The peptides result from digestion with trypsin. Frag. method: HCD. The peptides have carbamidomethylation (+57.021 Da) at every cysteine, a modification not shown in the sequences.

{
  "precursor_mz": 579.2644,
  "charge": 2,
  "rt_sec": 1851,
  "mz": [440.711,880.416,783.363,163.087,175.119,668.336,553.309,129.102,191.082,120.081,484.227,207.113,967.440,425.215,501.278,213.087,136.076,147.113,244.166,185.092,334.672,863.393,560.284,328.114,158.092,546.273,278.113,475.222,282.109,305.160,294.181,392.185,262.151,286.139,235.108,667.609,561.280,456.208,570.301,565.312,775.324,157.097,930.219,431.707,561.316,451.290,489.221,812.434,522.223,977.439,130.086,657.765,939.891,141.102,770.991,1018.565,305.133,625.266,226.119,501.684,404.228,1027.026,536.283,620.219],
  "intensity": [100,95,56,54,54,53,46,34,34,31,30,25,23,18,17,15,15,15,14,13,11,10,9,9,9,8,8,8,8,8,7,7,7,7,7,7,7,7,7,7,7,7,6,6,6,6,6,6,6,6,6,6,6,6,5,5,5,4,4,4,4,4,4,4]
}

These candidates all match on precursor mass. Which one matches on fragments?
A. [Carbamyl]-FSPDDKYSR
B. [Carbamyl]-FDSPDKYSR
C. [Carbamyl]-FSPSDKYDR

Option A. Ion matches (b and y): 14 for A, 9 for B and 9 for C.

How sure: firm, 99%
Peak labels: 120.081: imm. F, 136.076: imm. Y, 157.097: internal SP-CO, 158.092: y1-NH3, 163.087: a1, 175.119: y1, 185.092: internal SP, 191.082: b1, 213.087: internal PD, 262.151: y2, 278.113: b2, 328.114: internal PDD, 334.672: y5^2, 392.185: y6^2, 425.215: y3, 431.707: y7-H2O^2, 440.711: y7^2, 456.208: internal PDDK, 475.222: y8-H2O^2, 484.227: y8^2, 522.223: internal DDKY, 536.283: y4-NH3, 553.309: y4, 668.336: y5, 783.363: y6, 863.393: y7-NH3, 880.416: y7, 967.440: y8